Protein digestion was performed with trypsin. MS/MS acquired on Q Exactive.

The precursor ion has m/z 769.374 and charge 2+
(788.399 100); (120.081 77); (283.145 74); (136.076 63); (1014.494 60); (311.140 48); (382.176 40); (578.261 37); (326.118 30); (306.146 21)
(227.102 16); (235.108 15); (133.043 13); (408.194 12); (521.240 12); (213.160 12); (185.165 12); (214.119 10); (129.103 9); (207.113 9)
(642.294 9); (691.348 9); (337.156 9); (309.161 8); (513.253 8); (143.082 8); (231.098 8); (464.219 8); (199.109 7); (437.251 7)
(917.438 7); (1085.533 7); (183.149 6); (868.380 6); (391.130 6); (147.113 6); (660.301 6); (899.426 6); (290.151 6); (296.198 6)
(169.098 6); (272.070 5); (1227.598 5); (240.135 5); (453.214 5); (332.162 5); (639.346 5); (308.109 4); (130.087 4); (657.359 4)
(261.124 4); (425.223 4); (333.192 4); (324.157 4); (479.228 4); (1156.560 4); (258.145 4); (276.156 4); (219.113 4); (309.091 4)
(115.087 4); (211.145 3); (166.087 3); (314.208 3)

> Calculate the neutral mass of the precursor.
1536.733 Da, found by subtracting 1.00728 from the m/z and multiplying the difference by 2.

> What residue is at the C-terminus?
Residue: lysine (K).

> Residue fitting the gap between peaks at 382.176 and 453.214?
Spacing 71.038 -> alanine (A), residue mass 71.037.

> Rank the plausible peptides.
FYAAAPEPLGGGMEK
Estimated confidence: 99%

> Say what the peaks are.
{"y1": 147.113, "y2": 276.156, "y4": 464.219, "y5": 521.240, "y6": 578.261, "y7": 691.348, "y8": 788.399, "y9": 917.438, "y10": 1014.494, "y11": 1085.533, "y12": 1156.560, "y13": 1227.598, "b2": 311.140, "b3": 382.176, "b4": 453.214, "y1-H2O": 129.103, "y1-NH3": 130.087, "y2-H2O": 258.145, "y9-H2O": 899.426, "a2": 283.145, "AA-CO internal": 115.087, "AA internal": 143.082, "AP internal": 169.098, "PL-CO internal": 183.149, "PE-CO internal": 199.109, "YA-CO internal": 207.113, "PL internal": 211.145, "AAA internal": 214.119, "PE internal": 227.102, "YA internal": 235.108, "AAP internal": 240.135, "YAA internal": 306.146, "PEP internal": 324.157, "PLGGGM internal": 513.253, "imm. F": 120.081, "imm. Y": 136.076}

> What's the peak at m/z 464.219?
Assignment for m/z 464.219: y4, i.e. the last 4 residues (GMEK), charge 1+.

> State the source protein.
Lipoprotein (FUT82_07175, A0A0B7GTN9, Treponema phagedenis), residues 224 to 238.